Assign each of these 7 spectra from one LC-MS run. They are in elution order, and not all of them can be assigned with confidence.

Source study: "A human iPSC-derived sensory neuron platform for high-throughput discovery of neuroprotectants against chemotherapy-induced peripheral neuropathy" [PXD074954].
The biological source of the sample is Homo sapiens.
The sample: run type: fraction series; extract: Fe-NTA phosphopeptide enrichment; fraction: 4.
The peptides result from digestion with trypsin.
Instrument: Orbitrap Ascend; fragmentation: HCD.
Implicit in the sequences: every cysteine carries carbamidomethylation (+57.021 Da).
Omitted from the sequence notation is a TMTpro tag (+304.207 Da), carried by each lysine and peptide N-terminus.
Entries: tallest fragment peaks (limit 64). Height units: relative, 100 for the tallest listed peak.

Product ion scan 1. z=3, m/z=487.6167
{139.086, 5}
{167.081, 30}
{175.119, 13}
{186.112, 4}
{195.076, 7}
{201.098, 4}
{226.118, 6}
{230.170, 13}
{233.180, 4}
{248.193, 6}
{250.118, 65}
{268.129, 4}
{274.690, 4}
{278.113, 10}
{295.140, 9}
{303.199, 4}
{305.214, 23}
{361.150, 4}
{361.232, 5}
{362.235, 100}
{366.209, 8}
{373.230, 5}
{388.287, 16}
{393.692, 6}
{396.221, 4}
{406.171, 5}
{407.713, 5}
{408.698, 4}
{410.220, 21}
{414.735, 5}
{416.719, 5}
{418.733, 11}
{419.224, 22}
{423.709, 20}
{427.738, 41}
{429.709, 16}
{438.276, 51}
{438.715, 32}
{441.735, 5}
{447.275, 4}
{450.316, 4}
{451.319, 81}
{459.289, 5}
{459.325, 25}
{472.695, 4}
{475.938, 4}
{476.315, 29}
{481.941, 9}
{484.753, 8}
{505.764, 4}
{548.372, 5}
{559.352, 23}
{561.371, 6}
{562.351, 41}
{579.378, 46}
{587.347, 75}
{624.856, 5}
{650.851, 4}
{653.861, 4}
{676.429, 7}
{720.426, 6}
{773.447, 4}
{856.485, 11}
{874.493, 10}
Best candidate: GPQES[-18.0106]PQK (confidence 85%); or anything else (confidence 15%)
Marked peaks: [(451.319, "y1 +K"), (579.378, "y2 +Q"), (676.429, "y3 +P"), (373.230, "y4^2 +S[-18.0106]"), (874.493, "y5 +E"), (362.235, "b1 +G"), (459.289, "b2 +P"), (587.347, "b3 +Q"), (561.371, "y2-H2O"), (562.351, "y2-NH3"), (856.485, "y5-H2O"), (559.352, "a3"), (481.941, "precursor-NH3^3"), (139.086, "internal-S[-18.0106]P-CO"), (167.081, "internal-S[-18.0106]P"), (226.118, "internal-PQ"), (295.140, "internal-S[-18.0106]PQ"), (305.214, "cleaved tag")]

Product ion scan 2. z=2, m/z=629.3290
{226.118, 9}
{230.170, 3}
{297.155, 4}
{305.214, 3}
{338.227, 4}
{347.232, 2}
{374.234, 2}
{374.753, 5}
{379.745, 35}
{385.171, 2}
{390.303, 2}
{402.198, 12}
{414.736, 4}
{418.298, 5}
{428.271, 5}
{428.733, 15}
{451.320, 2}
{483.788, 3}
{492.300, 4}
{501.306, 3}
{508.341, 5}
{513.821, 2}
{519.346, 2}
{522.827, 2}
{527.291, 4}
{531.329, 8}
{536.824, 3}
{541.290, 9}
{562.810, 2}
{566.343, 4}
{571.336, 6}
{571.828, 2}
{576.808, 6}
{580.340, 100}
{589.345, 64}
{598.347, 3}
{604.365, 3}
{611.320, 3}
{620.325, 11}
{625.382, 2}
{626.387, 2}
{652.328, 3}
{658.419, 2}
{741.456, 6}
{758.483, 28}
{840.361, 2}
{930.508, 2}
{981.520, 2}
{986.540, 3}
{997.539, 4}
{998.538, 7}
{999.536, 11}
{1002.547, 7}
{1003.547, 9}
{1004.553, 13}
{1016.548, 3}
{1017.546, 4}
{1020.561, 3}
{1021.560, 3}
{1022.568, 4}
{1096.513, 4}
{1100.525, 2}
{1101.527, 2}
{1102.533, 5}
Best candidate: ITRT[+79.9663]PQAS (confidence 99%)
Marked peaks: [(402.198, "y4"), (840.361, "y7 +TRT[+79.9663]"), (418.298, "b1 +I"), (519.346, "b2 +T"), (428.733, "b4^2 +RT[+79.9663]"), (541.290, "b6^2 +PQ"), (576.808, "b7^2 +A"), (385.171, "y4-NH3"), (658.419, "b3-NH3"), (758.483, "b4-H3PO4"), (379.745, "b4-H3PO4^2"), (428.271, "b5-H3PO4^2"), (492.300, "b6-H3PO4^2"), (390.303, "a1"), (580.340, "precursor-H3PO4^2"), (620.325, "precursor-H2O^2"), (226.118, "internal-PQ"), (297.155, "internal-PQA"), (305.214, "cleaved tag")]

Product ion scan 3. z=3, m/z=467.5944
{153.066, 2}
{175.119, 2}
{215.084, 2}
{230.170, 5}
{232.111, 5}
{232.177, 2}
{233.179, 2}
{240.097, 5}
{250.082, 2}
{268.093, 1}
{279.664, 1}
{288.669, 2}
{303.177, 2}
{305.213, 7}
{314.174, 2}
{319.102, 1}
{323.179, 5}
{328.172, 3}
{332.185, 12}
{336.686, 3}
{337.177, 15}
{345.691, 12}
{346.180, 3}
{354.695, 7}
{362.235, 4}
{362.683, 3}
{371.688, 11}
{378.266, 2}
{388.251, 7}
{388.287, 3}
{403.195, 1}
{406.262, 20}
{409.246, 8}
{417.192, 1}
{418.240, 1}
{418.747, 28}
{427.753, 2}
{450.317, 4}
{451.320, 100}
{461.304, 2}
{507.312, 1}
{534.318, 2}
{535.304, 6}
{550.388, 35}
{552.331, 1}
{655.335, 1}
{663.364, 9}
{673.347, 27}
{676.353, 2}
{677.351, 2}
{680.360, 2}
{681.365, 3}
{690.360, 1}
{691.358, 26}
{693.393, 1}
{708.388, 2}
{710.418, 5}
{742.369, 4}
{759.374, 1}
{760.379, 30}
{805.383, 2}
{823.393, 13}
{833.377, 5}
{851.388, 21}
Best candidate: TES[-18.0106]SCVK (confidence 45%); or TESS[-18.0106]CVK (confidence 45%)
Marked peaks (best match): [(451.320, "y1 +K"), (550.388, "y2 +V"), (710.418, "y3 +C"), (406.262, "b1 +T"), (535.304, "b2 +E"), (691.358, "b4 +S[-18.0106]S"), (851.388, "b5 +C"), (693.393, "y3-NH3"), (673.347, "b4-H2O"), (833.377, "b5-H2O"), (378.266, "a1"), (507.312, "a2"), (663.364, "a4"), (823.393, "a5"), (305.213, "cleaved tag")]

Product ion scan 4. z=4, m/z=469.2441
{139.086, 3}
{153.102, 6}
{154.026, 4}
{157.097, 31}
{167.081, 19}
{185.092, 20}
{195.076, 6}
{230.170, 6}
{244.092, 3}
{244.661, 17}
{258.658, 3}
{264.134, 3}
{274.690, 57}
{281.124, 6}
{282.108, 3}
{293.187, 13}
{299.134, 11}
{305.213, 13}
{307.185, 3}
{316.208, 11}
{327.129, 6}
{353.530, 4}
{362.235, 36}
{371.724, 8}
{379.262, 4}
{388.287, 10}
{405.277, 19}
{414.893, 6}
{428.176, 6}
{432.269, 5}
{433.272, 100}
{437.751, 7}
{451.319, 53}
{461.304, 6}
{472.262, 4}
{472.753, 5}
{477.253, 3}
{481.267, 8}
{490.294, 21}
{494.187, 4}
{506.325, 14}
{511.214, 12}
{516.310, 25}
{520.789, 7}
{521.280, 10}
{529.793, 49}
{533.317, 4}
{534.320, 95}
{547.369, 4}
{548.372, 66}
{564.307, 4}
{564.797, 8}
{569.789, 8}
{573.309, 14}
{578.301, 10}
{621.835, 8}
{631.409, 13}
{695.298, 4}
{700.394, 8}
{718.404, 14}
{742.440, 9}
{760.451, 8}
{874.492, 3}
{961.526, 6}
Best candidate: GATPSPSNET[+79.9663]PK (confidence 98%)
Marked peaks: [(451.319, "y1 +K"), (548.372, "y2 +P"), (274.690, "y2^2"), (362.235, "b1 +G"), (433.272, "b2 +A"), (534.320, "b3 +T"), (718.404, "b5 +PS"), (631.409, "y3-H3PO4"), (316.208, "y3-H3PO4^2"), (760.451, "y4-H3PO4"), (874.492, "y5-H3PO4"), (437.751, "y5-H3PO4^2"), (961.526, "y6-H3PO4"), (481.267, "y6-H3PO4^2"), (529.793, "y7-H3PO4^2"), (573.309, "y8-H3PO4^2"), (621.835, "y9-H3PO4^2"), (516.310, "b3-H2O"), (700.394, "b5-H2O"), (405.277, "a2"), (506.325, "a3"), (157.097, "internal-PS-CO"), (167.081, "internal-PS-H2O"), (185.092, "internal-PS"), (244.092, "internal-NE"), (281.124, "internal-PSN-H2O"), (299.134, "internal-PSN"), (428.176, "internal-PSNE"), (305.213, "cleaved tag")]

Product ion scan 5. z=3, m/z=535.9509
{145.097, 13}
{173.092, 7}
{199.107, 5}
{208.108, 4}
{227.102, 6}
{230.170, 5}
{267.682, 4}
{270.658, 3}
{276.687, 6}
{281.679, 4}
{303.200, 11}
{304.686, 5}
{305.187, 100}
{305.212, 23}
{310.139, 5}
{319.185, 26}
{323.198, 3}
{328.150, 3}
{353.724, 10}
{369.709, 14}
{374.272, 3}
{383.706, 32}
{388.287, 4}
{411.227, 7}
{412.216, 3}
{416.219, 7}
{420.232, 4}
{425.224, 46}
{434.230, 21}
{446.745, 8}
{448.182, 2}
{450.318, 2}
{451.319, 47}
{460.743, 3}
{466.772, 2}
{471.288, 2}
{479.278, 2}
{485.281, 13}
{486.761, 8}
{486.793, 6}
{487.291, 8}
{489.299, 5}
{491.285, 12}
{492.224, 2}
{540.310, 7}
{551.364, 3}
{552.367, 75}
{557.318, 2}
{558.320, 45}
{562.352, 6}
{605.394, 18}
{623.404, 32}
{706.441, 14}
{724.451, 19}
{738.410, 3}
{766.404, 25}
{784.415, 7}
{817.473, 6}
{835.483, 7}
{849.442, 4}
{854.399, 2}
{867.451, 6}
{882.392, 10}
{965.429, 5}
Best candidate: PSS[+79.9663]PETATK (confidence 98%)
Marked peaks: [(451.319, "y1 +K"), (552.367, "y2 +T"), (276.687, "y2^2"), (623.404, "y3 +A"), (724.451, "y4 +T"), (489.299, "b2 +PS"), (882.392, "b5 +S[+79.9663]PE"), (267.682, "y2-H2O^2"), (605.394, "y3-H2O"), (303.200, "y3-H2O^2"), (706.441, "y4-H2O"), (353.724, "y4-H2O^2"), (835.483, "y5-H2O"), (466.772, "y6-H2O^2"), (471.288, "b2-H2O"), (558.320, "b3-H3PO4"), (784.415, "b5-H3PO4"), (965.429, "b6-H2O"), (374.272, "a1"), (854.399, "a5"), (145.097, "internal-TA-CO"), (173.092, "internal-TA"), (199.107, "internal-PE-CO"), (227.102, "internal-PE"), (310.139, "internal-PET-H2O"), (328.150, "internal-PET"), (305.212, "cleaved tag")]

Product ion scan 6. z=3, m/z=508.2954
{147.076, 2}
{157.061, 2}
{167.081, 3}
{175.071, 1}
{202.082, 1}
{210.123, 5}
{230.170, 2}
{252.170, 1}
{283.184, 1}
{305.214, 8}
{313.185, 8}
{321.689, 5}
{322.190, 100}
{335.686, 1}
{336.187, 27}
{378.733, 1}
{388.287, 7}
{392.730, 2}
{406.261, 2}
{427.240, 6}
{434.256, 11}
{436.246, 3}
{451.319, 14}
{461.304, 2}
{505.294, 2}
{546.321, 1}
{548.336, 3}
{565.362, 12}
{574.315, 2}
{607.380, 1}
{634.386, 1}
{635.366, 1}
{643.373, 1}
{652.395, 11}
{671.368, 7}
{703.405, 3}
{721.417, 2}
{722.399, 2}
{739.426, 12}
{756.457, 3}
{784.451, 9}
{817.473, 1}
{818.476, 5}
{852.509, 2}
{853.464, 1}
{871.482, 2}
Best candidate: EAS[-18.0106]PLSSNK (confidence 90%)
Marked peaks: [(451.319, "y1 +K"), (565.362, "y2 +N"), (283.184, "y2^2"), (652.395, "y3 +S"), (739.426, "y4 +S"), (852.509, "y5 +L"), (434.256, "b1 +E"), (505.294, "b2 +A"), (574.315, "b3 +S[-18.0106]"), (671.368, "b4 +P"), (784.451, "b5 +L"), (871.482, "b6 +S"), (548.336, "y2-NH3"), (634.386, "y3-H2O"), (635.366, "y3-NH3"), (721.417, "y4-H2O"), (722.399, "y4-NH3"), (406.261, "a1"), (546.321, "a3"), (643.373, "a4"), (756.457, "a5"), (305.214, "cleaved tag")]

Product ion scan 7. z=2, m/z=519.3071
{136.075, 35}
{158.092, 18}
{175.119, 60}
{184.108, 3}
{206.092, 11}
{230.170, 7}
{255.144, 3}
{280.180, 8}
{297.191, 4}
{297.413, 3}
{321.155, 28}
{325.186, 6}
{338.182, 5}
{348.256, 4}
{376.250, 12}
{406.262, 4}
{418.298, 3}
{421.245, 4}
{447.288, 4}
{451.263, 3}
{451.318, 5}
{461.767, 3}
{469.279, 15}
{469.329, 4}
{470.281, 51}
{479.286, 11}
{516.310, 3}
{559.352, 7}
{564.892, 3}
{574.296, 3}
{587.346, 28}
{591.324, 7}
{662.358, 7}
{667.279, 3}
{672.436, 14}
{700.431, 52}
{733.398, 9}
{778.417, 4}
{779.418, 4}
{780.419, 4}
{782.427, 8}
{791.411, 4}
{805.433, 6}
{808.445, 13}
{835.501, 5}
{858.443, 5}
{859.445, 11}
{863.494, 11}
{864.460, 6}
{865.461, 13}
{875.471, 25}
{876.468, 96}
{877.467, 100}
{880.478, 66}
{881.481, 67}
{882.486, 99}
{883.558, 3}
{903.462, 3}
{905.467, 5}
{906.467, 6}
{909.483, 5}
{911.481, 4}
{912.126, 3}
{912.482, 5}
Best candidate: AAS[-18.0106]AIYR (confidence 90%)
Marked peaks: [(175.119, "y1 +R"), (338.182, "y2 +Y"), (451.263, "y3 +I"), (591.324, "y5 +S[-18.0106]A"), (662.358, "y6 +A"), (376.250, "b1 +A"), (447.288, "b2 +A"), (516.310, "b3 +S[-18.0106]"), (587.346, "b4 +A"), (700.431, "b5 +I"), (863.494, "b6 +Y"), (158.092, "y1-NH3"), (321.155, "y2-NH3"), (574.296, "y5-NH3"), (348.256, "a1"), (559.352, "a4"), (672.436, "a5"), (835.501, "a6"), (325.186, "internal-AS[-18.0106]AI"), (136.075, "imm Y")]